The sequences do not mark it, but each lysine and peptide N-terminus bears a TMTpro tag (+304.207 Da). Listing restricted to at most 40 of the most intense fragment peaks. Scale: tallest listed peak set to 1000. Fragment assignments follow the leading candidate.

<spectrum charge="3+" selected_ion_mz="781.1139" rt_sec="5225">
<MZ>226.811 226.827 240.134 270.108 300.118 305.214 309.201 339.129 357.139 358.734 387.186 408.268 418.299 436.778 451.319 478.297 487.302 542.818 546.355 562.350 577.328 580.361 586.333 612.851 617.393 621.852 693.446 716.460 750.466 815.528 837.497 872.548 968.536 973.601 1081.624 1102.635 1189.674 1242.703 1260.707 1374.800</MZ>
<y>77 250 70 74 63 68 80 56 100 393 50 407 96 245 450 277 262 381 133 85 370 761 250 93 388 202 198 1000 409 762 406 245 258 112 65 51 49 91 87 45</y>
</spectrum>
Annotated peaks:
451.319,y1
580.361,y2
693.446,y3
750.466,y4
837.497,y5
968.536,y6
1081.624,y7
418.299,b1
546.355,b2
617.393,b3
716.460,b4
815.528,b5
872.548,b6
973.601,b7
1102.635,b8
1189.674,b9
1260.707,b10
562.350,y2-H2O
1242.703,b10-H2O
387.186,int(VGTE)
305.214,intact tag
Candidate peptides:
#1 IQAVVGTESAIMSGIEK 99%
Modifications: only the fixed ones | Molecular formula: C90[13C]14H179N21[15N]4O32S | Intensity explained: 61% | Bonds covered: 16 of 16 | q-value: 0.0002 | Protein's organism: Bdellovibrio bacteriovorus | Observed mass: 2340.320 Da | Residues whose order the peaks leave open: none

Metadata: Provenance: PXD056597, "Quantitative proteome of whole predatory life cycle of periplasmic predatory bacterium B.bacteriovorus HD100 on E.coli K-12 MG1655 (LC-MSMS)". The specimen is from Bdellovibrio bacteriovorus HD100. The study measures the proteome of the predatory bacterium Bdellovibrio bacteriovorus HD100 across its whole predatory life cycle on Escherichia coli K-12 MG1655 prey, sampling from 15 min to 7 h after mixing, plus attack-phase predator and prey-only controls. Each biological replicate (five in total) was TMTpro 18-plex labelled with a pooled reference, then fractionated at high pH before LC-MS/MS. The proteins had been digested by trypsin. The instrument in this experiment was Orbitrap Fusion Lumos.